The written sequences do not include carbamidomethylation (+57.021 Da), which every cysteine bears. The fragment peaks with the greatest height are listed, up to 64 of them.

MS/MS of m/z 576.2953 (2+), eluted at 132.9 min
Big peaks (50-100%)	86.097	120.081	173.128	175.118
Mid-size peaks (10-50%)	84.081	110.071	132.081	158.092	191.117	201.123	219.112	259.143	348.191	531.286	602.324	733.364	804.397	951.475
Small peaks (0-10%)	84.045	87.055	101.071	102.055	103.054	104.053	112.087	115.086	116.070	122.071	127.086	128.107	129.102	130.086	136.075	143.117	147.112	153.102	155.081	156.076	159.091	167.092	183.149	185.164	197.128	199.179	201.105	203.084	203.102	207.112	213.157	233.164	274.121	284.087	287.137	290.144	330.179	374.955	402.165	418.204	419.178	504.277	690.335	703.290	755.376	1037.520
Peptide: SIFAMALQDR
Probability: 0.99
Modified residues: none
Formula: C50H82N14O15S
Calculated mass: 1150.5805 Da
Mass error: -3.8 ppm
Explained intensity: 74%
Backbone bonds with an ion: 8 of 9
Protein match: Unconventional myosin-VIIb (MYO7B, Q6PIF6)
Species: Homo sapiens
Neutral mass: 1150.576 Da
Order taken from the database: S1-I2
Labelled peaks: y1 = 175.118 | y2 = 290.144 | y3 = 418.204 | y4 = 531.286 | y5 = 602.324 | y6 = 733.364 | y7 = 804.397 | y8 = 951.475 | b2 = 201.123 | b3 = 348.191 | y1-17 = 158.092 | b3-18 = 330.179 | a2 = 173.128 | internal FA-28 = 191.117 | internal AM = 203.084 | internal FA = 219.112 | internal AMA = 274.121 | imm. Q-17 = 84.045 | imm. L/I = 86.097 | imm. Q = 101.071 | imm. M = 104.053 | imm. R-17 = 112.087 | imm. F = 120.081

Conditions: The sample derives from Homo sapiens. The sample: material: colon mucosa biopsy (sigmoid); clinical group: healthy control; method: nanoLC C18, Q Exactive Plus, positive DDA, label-free. Peptides were generated by digestion with trypsin. Fragmentation used: HCD.